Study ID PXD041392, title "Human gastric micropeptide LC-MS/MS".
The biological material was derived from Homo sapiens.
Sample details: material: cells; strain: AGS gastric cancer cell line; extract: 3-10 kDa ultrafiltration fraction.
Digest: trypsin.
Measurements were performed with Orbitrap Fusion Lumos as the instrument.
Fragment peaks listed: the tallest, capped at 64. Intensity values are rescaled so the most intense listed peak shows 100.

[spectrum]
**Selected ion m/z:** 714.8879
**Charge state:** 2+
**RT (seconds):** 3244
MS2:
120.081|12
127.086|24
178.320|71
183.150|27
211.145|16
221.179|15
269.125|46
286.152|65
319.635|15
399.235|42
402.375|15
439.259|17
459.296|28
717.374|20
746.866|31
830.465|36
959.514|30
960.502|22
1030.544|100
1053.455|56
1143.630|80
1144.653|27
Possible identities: unidentified
Neutral mass: 1427.761 Da